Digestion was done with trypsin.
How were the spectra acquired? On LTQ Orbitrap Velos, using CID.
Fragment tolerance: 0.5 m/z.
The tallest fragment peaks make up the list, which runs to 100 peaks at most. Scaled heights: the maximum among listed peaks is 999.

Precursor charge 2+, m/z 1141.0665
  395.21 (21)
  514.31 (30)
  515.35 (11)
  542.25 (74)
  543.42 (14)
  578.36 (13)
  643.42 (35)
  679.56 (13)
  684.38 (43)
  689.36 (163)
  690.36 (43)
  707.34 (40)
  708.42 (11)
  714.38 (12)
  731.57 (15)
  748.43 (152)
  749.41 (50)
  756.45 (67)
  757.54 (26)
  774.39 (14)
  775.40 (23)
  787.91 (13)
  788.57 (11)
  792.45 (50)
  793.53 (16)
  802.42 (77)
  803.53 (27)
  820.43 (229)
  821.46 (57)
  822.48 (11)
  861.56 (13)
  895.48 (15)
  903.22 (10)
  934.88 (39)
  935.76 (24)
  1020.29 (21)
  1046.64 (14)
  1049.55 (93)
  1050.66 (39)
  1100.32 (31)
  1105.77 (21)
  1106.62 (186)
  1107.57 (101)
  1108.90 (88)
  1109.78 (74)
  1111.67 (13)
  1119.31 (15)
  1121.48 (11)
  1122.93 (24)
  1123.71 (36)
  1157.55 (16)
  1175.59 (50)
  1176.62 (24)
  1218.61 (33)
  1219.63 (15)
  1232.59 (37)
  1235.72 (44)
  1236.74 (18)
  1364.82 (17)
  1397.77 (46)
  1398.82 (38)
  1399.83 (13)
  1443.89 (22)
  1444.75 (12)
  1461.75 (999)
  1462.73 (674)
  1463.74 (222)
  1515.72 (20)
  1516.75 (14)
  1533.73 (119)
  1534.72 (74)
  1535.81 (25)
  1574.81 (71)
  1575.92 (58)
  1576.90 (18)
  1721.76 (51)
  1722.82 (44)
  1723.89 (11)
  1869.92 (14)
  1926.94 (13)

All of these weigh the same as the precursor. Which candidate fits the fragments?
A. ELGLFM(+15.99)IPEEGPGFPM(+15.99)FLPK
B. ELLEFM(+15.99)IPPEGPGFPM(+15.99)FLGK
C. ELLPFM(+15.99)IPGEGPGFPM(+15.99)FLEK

A
Totals of matched b and y ions: 20 for A, 2 for B and 2 for C.

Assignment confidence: near certain
Assignments: 1461.75 y13 | 1462.73 y13+i | 820.43 b7 | 1106.62 y10 | 689.36 b6-H2O | 748.43 y6 | 1533.73 b14 | 1107.57 y10+i | 1049.55 y9 | 802.42 b7-H2O | 1534.72 b14+i | 542.25 b5-H2O | 1574.81 y14 | 1575.92 y14+i | 821.46 b7+i | 1721.76 y15 | 1175.59 b10 | 749.41 y6+i | 792.45 a7 | 1235.72 y11 | 1722.82 y15+i | 707.34 b6 | 1050.66 y9+i | 934.88 y16(2+) | 1232.59 b11 | 1218.61 y11-NH3 | 803.53 b7-H2O+i | 1176.62 b10+i | 395.21 b4-H2O | 1515.72 b14-H2O | 1236.74 y11+i | 1157.55 b10-H2O | 1219.63 y11-NH3+i | 895.48 y7 | 1516.75 b14-H2O+i | 543.42 b5-H2O+i | 708.42 b6+i